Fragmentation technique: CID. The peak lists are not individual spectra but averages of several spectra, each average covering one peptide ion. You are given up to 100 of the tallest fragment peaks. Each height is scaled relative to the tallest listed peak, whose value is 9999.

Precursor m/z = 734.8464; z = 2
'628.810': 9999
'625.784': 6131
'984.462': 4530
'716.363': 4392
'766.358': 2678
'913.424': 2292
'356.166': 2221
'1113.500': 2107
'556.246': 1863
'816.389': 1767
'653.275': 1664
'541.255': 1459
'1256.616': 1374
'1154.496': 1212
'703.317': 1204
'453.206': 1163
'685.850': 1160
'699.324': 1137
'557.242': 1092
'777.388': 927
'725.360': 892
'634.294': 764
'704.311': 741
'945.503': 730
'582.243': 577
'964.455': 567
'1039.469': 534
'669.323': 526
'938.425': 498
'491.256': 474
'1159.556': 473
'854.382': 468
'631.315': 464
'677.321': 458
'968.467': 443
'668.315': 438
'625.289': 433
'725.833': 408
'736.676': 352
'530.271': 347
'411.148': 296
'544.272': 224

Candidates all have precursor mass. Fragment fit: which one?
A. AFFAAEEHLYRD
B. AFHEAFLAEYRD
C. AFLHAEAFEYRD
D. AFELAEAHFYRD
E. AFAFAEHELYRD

B
The b and y ion matches total 5 for A, 14 for B, 6 for C, 4 for D and 4 for E.

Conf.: very high, 99%
Fragment assignments: 356.166 [b3], 453.206 [y3], 556.246 [b5], 557.242 [b5 isotope], 582.243 [y4], 625.784 [y10++], 653.275 [y5], 668.315 [b11++], 699.324 [y11++], 703.317 [b6], 704.311 [b6 isotope], 725.833 [precursor-H2O++], 766.358 [y6], 816.389 [b7], 913.424 [y7], 984.462 [y8], 1113.500 [y9]